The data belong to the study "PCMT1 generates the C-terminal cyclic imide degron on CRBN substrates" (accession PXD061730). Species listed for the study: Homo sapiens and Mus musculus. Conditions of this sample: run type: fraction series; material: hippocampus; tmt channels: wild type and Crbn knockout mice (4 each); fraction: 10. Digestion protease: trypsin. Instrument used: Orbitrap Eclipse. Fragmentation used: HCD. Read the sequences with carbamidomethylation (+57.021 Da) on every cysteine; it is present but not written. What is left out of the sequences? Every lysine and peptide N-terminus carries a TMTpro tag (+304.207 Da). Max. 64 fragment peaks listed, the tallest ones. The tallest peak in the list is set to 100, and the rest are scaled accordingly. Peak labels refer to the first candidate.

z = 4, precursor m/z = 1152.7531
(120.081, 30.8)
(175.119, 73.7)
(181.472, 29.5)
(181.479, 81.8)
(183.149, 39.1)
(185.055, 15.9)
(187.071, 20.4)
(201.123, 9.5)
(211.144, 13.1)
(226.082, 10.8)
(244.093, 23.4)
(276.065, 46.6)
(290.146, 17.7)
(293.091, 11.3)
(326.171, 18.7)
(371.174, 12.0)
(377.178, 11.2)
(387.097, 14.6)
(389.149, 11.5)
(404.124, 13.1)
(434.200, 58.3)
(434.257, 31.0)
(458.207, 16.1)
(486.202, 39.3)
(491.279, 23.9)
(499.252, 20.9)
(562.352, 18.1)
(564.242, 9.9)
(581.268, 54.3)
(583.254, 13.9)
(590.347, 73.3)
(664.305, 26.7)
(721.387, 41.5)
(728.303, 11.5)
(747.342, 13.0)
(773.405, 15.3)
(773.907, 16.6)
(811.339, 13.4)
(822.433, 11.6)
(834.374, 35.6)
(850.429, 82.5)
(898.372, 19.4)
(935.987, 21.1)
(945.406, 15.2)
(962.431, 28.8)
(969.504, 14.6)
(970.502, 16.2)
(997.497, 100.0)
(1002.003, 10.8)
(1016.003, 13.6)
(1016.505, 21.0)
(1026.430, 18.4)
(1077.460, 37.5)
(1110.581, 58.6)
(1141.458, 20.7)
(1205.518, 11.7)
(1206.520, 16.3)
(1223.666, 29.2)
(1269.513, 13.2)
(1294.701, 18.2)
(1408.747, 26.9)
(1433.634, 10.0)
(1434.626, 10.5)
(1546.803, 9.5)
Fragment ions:
120.08	immonium F
175.12	y1
183.15	internal PL-CO
187.07	internal GE
211.14	internal PL
244.09	internal DQ
276.07	internal DC
290.15	y2
326.17	internal PLD
371.17	internal CPI
377.18	y3
389.15	internal LDC
404.12	internal CDQ
434.20	y4
434.26	b1
486.20	internal PLDC
491.28	b2
562.35	a3
564.24	y5-NH3
581.27	y5
583.25	internal PLDCP
590.35	b3
664.31	y6-CH4SO
721.39	b4
728.30	y6
773.41	b11²⁺
773.91	b11²⁺ iso1
811.34	y7-CH4SO
822.43	a5
850.43	b5
898.37	y8-CH4SO
935.99	b14²⁺
969.50	a6
970.50	a6 iso1
997.50	b6
1016.00	b15²⁺
1016.51	b15²⁺ iso1
1026.43	y9-CH4SO
1110.58	b7
1141.46	y10-CH4SO
1223.67	b8
1269.51	y11-CH4SO
1294.70	b9
1408.75	b10
Sequence: EGVMEFLLANHPLDCPICDQGGECDLQDQSM[Oxidation]M[Oxidation]FGSDR (99%)
Error: +0.7 ppm; Matched intensity: 76%; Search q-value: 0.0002; Source protein: NADH-ubiquinone oxidoreductase 75 kDa subunit, mitochondrial (Ndufs1, Q91VD9); Protein positions: 114-150; Residues the ladder does not order: P12-D14, P16-M31